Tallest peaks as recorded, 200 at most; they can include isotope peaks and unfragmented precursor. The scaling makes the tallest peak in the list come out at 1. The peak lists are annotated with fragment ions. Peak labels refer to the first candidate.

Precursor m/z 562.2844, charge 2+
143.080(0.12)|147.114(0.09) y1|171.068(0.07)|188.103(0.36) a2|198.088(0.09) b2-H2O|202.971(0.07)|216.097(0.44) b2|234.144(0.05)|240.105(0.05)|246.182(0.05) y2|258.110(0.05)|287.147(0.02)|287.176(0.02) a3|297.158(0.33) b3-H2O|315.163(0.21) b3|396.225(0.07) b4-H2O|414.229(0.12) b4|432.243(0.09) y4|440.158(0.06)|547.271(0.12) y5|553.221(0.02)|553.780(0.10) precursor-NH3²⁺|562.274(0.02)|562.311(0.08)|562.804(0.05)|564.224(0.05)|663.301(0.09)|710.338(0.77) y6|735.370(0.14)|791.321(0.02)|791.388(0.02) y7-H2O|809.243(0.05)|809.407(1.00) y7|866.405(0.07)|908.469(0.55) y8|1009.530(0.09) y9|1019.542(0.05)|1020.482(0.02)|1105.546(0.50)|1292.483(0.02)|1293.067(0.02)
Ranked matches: {"NTVVYDDAVK": "very high, 99%"}
Modified residues: none
Error: -1.3 ppm
Order not shown by the fragments: D7-A8

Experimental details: Sample conditions: organism: Schwanniomyces etchellsii; strain: CECT 11406; material: yeast cells. Peptides were produced with trypsin as the protease. The mass spectrometer used for acquisition was TripleTOF 6600+.